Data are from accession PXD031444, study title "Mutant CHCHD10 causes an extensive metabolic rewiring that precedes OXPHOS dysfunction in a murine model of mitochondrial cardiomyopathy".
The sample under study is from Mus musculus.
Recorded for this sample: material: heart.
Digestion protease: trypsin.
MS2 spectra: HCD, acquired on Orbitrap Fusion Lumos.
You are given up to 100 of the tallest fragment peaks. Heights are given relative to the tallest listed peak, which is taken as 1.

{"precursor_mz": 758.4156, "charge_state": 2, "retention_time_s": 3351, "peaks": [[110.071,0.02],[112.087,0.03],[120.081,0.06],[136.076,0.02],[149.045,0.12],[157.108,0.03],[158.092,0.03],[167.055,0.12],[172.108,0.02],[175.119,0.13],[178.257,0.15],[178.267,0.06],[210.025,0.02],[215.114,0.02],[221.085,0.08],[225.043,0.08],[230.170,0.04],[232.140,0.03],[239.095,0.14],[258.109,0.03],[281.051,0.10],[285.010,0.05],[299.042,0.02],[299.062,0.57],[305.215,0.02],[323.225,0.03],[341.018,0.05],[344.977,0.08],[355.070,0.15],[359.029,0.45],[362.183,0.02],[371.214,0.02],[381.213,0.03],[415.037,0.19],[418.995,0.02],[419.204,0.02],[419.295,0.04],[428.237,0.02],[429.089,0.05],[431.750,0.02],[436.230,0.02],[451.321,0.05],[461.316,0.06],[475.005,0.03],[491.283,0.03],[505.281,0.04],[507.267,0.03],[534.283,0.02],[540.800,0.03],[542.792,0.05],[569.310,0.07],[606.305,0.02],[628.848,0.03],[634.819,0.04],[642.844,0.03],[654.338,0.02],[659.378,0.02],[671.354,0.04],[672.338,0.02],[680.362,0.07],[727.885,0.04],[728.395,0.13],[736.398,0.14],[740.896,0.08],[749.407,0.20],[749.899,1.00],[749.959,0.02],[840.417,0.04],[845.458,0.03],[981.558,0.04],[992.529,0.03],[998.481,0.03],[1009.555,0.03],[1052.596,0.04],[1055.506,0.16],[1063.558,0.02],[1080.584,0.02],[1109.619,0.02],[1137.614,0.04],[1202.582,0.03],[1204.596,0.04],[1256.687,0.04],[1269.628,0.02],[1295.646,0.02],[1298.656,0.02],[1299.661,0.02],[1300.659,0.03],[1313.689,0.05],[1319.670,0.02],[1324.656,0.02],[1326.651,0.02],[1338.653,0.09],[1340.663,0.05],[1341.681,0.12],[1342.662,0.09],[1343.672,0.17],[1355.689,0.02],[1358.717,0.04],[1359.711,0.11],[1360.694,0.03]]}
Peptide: (tmtpro)-RGGTWFAGFGR 0.99
Mods: a TMTpro tag on the N-terminus | Formula: C64[13C]7H103N19[15N]2O16 | Calculated monoisotopic mass: 1514.8067 Da | Mass error: +6.5 ppm | Bond coverage: 9 of 10 | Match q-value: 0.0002 | Taxon: Mus musculus | Residues whose order the peaks leave open: G3-T4
Identified fragments: 112.087 is Imm-R-NH3, 120.081 is Imm-F, 157.108 is y1-H2O, 158.092 is y1-NH3, 175.119 is y1, 215.114 is y2-NH3, 232.140 is y2, 305.215 is whole tag, 362.183 is y3-NH3, 419.204 is y4-NH3, 431.750 is b5++, 436.230 is y4, 461.316 is b1, 505.281 is b6++, 507.267 is y5, 540.800 is b7++, 569.310 is b8++, 642.844 is b9++, 654.338 is y6, 659.378 is b4-NH3, 671.354 is b10++, 749.407 is prec-H2O++, 749.899 is prec-NH3++, 840.417 is y7, 845.458 is b5-NH3, 981.558 is a6, 992.529 is b6-NH3, 998.481 is y9, 1009.555 is b6, 1052.596 is a7, 1055.506 is y10, 1063.558 is b7-NH3, 1080.584 is b7, 1109.619 is a8, 1137.614 is b8